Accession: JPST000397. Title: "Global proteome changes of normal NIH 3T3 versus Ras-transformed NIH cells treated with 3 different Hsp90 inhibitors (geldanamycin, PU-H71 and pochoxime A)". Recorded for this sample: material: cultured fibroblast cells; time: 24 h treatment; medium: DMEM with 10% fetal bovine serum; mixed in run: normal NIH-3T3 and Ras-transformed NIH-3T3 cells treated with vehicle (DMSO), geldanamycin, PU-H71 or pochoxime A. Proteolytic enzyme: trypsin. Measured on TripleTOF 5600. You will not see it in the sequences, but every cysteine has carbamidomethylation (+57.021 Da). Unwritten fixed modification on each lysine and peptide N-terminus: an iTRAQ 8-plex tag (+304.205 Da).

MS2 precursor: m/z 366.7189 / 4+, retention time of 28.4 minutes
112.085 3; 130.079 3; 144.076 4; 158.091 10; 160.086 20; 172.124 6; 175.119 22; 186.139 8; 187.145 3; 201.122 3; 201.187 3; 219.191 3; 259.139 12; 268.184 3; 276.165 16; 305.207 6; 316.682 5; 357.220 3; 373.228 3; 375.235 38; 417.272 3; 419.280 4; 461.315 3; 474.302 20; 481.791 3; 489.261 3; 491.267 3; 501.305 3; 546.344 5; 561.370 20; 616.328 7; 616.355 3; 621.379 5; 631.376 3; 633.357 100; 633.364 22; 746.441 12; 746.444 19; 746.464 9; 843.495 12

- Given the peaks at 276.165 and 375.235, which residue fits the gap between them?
  For a gap of 99.070, the match is valine (V), with residue mass 99.068.

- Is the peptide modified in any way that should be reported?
  Modifications to report: none.

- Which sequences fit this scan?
  * RGDLPFVVTR | 0.99

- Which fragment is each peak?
  y1-NH3 158.091, y1 175.119, internal VT 201.122, y2-NH3 259.139, y2 276.165, y3-H2O 357.220, y3 375.235, b1 461.315, y4 474.302, b2-NH3 501.305, b3-NH3 616.328, y5 621.379, b3 633.364, b4 746.444, b5 843.495

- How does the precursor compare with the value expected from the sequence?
  By calculation the m/z is 366.7214, which means an error of -6.7 ppm.